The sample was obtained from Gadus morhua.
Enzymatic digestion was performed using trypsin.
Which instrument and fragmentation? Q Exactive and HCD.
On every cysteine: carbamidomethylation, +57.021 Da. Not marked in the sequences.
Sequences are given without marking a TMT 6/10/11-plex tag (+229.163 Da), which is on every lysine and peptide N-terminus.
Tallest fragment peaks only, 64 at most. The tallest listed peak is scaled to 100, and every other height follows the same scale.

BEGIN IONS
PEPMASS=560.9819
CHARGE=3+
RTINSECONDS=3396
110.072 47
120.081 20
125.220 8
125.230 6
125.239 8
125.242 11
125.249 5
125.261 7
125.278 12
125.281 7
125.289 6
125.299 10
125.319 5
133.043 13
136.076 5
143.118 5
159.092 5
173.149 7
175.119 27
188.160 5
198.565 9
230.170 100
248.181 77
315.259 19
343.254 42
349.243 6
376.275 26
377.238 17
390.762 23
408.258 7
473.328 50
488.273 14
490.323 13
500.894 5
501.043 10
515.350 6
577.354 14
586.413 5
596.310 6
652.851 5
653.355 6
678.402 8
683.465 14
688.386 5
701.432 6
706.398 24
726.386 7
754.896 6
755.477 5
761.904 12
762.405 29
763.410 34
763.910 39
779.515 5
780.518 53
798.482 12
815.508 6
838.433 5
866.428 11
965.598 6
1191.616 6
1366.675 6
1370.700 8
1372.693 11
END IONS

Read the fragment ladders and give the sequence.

Given a precursor m/z of 560.9819 and a charge of 3+, the neutral mass equals 1679.924 Da.

Here is the y series, read from the C-terminus and starting from water plus a proton (19.018):
y1 175.119: +156.101 = R
y ion 815.508: +640.389 = residues not identified by this step
y ion 1191.616: +376.108 = residues not identified by this step
Between the last y ion and the whole peptide (MH+): 489.32 = a gap consistent with F + L/I, after taking off the terminal +229.16

b ladder, read from the N-terminal end, beginning with a proton (1.007):
b1 377.238: +376.231 = F with the terminal +229.16
b2 490.323: +113.085 = L/I
b3 577.354: +87.031 = S
b4 706.398: +129.044 = E
b5 866.428: +160.030 = C(+57.02)

From these steps alone: FLSEC{640.389}R. Read L as L or I.

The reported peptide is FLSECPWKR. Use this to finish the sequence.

640.389: PWK[TMT6plex], 640.390 by calculation
Whole peptide: calculated 1679.922 Da, measured 1679.924.

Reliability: secure, 99%
Fragment ions:
m/z 120.081: imm F
m/z 133.043: imm C(cam)
m/z 159.092: imm W
m/z 175.119: y1
m/z 230.170: tag ion
m/z 349.243: a1
m/z 377.238: b1
m/z 408.258: y4^2+
m/z 488.273: y5^2+
m/z 490.323: b2
m/z 515.350: y2-NH3
m/z 577.354: b3
m/z 596.310: y7^2+
m/z 652.851: y8^2+
m/z 653.355: y8^2+ 13C
m/z 678.402: a4
m/z 688.386: b4-H2O
m/z 701.432: y3-NH3
m/z 706.398: b4
m/z 798.482: y4-NH3
m/z 815.508: y4
m/z 838.433: a5
m/z 866.428: b5
m/z 1191.616: y7